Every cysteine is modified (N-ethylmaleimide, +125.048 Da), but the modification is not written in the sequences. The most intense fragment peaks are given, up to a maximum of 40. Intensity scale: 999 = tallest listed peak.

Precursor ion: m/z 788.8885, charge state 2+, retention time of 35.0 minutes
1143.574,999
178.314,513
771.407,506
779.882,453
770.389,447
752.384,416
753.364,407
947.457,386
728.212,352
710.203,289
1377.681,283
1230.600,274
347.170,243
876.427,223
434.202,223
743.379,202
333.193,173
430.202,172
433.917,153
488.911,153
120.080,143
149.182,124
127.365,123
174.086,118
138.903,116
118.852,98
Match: QAFSPVASGSGGSTPAR
Chance of being right: 90%
Modified residues: none
Formula: C66H105N21O24
Calculated monoisotopic mass: 1575.7641 Da
Bonds covered: 5 of 16
Order not fixed by the main ion series: Q1-A2, P5-V6, S8-R17
Matched peaks: {"1143.574": "y(13)", "779.882": "precursor-H2O(2+)", "770.389": "b(8)-H2O", "947.457": "y(11)", "1377.681": "y(15)", "1230.600": "y(14)", "347.170": "b(3)", "876.427": "y(10)", "434.202": "b(4)", "430.202": "y(10)-NH3(2+)", "120.080": "Imm-F"}

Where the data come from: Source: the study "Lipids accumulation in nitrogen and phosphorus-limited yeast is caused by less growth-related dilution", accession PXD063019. Species in the dataset: Yarrowia lipolytica and Rhodotorula toruloides. Experimental condition: strain: IFO0880; material: cells; method: label-free data-dependent acquisition, Orbitrap Fusion Lumos. Proteins were cut into peptides with trypsin. The fragmentation method was HCD.